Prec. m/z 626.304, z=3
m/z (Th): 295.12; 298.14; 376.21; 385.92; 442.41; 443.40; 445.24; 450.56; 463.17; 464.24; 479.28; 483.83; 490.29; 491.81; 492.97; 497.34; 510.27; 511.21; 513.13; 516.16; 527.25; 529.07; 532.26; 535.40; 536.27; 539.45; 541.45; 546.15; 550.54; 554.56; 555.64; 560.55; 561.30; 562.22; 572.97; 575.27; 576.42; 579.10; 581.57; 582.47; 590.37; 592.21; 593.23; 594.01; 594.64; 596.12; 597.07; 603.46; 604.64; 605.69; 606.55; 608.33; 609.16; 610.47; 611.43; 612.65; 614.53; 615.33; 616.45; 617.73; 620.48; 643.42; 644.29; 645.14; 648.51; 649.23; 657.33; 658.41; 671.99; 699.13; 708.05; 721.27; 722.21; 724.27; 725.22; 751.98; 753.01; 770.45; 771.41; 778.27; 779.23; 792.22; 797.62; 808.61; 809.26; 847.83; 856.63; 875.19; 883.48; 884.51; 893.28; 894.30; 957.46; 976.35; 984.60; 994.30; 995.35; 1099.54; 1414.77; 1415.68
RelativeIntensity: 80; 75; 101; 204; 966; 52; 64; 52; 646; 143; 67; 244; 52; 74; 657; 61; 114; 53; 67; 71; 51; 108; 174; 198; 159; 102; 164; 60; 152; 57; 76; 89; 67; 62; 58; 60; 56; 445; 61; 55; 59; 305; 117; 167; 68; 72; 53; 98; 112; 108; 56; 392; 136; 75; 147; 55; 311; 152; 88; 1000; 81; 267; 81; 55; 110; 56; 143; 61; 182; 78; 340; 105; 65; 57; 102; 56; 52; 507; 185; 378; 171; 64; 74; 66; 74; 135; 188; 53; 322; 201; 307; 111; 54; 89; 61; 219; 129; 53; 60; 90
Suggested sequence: [TMT6plex]-AQVEIITDGEEPAEM[Oxidation] - secure, 99%
Backbone bonds with an ion: 10 of 14
Protein: Macrophage-capping protein (Capg, Q6AYC4)
Position in protein: 207-221
Measured neutral mass: 1875.890 Da
Specificity: one end was not made by the enzyme
Order not shown by the fragments: A1-E4, P12-A13
Assigned peaks:
295.12	y2
442.41	b6(2+)
445.24	y4-H2O
463.17	y4
464.24	y4 M+1
483.83	b7-H2O(2+)
492.97	b7(2+)
510.27	b3-H2O
541.45	b8-H2O(2+)
550.54	b8(2+)
579.10	b9(2+)
592.21	y5
593.23	y5 M+1
620.48	precursor-H2O(3+)
643.42	b10(2+)
657.33	b4
658.41	b4 M+1
708.05	b11(2+)
721.27	y6
770.45	b5
771.41	b5 M+1
778.27	y7
779.23	y7 M+1
856.63	b14(2+)
883.48	b6
884.51	b6 M+1
893.28	y8
894.30	y8 M+1
976.35	y9-H2O
984.60	b7
994.30	y9
995.35	y9 M+1
1099.54	b8
1414.77	b11

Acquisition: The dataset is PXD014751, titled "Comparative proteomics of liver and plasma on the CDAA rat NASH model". The sample was prepared from Rattus norvegicus. Sample details: strain: Han Wistar (RjHan:WI); time: 12 weeks on diet; diet: CDAA and CSAA animals mixed in one TMT plex. Enzyme: trypsin. How were the spectra acquired? On Orbitrap Fusion Lumos, using CID. Fragments were measured at unit resolution, so match them within 0.5 m/z.